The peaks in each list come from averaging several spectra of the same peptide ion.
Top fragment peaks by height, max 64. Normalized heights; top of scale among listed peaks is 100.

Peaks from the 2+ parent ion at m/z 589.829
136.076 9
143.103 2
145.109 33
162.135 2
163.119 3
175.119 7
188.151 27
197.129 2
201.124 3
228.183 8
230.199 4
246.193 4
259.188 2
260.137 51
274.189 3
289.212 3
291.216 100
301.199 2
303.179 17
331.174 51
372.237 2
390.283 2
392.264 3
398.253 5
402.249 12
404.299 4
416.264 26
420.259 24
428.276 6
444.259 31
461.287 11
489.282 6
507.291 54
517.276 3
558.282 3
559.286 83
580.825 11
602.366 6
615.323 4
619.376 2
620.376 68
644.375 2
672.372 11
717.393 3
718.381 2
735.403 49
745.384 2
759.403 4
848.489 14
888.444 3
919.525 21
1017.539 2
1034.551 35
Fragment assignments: 291.216 -> y1, 420.259 -> y2, 507.291 -> y3, 620.376 -> y4, 735.403 -> y5, 848.489 -> y6, 919.525 -> y7, 260.137 -> b1, 331.174 -> b2, 444.259 -> b3, 559.286 -> b4, 672.372 -> b5, 759.403 -> b6, 888.444 -> b7, 274.189 -> y1-NH3, 402.249 -> y2-H2O, 489.282 -> y3-H2O, 602.366 -> y4-H2O, 717.393 -> y5-H2O, 718.381 -> y5-NH3, 303.179 -> a2, 416.264 -> a3, 644.375 -> a5, 580.825 -> parent-H2O²⁺, 201.124 -> int LS, 145.109 -> intact tag
Peptide: (itraq4)-DAIDLSEK(itraq4)
Estimated confidence: high, 99%
Not ruled out: none found
Modified residues: an iTRAQ 4-plex tag on the N-terminus and an iTRAQ 4-plex tag on K8
Elemental formula: C45[13C]6H87N11[15N]2O18
Monoisotopic mass: 1177.6434 Da
Share of listed intensity explained: 81%
Bonds covered: 7 of 7
Residues the ladder does not order: none

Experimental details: Sample from Plasmodium falciparum. MS2 fragmentation method: HCD.